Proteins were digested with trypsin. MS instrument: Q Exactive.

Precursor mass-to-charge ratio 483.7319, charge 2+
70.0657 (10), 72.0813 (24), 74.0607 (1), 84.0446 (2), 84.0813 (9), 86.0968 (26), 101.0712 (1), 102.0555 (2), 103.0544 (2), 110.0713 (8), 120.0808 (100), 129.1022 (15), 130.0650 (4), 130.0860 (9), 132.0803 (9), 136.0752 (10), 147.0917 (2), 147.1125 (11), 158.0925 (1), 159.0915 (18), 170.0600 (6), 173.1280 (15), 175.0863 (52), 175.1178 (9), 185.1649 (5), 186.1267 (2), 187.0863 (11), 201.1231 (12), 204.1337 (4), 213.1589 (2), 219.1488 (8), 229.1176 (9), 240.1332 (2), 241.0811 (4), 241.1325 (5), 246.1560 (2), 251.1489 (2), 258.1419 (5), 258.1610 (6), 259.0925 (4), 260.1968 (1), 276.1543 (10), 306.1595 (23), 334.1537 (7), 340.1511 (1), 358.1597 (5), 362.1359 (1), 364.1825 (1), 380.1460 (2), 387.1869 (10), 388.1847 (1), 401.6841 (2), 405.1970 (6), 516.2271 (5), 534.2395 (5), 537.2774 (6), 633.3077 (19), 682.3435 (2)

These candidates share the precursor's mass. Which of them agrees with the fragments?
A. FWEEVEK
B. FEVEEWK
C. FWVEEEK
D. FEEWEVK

(C)
The b and y ions that match come to 4 for A, 1 for B, 6 for C and 1 for D.

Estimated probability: 99%
Matched peaks:
| m/z | ion |
|---|---|
| 120.0808 | F immonium |
| 72.0813 | V immonium |
| 306.1595 | a2 |
| 633.3077 | y5 |
| 159.0915 | W immonium |
| 129.1022 | y1-H2O |
| 201.1231 | int(VE-CO) |
| 147.1125 | y1 |
| 276.1543 | y2 |
| 387.1869 | y3-H2O |
| 84.0813 | K-NH3 immonium |
| 229.1176 | int(VE) |
| 130.0860 | y1-NH3 |
| 334.1537 | b2 |
| 405.1970 | y3 |
| 516.2271 | y4-H2O |
| 258.1419 | y2-H2O |
| 534.2395 | y4 |
| 358.1597 | int(VEE) |
| 259.0925 | int(EE) |
| 241.0811 | int(EE-H2O) |
| 84.0446 | E-H2O immonium |
| 102.0555 | E immonium |
| 401.6841 | y6-NH3++ |
| 340.1511 | int(VEE-H2O) |